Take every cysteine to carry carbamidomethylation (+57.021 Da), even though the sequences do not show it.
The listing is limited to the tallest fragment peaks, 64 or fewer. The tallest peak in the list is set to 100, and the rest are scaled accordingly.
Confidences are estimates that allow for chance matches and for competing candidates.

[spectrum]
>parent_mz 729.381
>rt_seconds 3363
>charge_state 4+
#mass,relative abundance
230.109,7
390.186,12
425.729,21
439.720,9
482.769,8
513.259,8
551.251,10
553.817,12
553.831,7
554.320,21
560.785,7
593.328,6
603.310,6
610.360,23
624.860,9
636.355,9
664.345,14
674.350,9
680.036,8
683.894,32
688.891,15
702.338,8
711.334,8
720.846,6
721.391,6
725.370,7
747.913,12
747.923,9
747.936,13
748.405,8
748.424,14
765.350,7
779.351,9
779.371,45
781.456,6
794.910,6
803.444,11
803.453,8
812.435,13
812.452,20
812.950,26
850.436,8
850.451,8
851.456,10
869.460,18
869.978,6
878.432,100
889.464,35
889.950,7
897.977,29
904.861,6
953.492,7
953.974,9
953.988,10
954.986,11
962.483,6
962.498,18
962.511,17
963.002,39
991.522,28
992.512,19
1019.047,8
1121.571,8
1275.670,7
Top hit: not identified
Observed mass: 2913.495 Da

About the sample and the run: The sample was obtained from Candidatus Lokiarchaeum ossiferum. Experimental condition: material: formaldehyde-crosslinked cell lysate; treatment: anti-Lokiactin antibody pull-down; extract: immunoprecipitation, on-bead digest. The peptides come from proteins digested with trypsin. The measurements were made on timsTOF HT.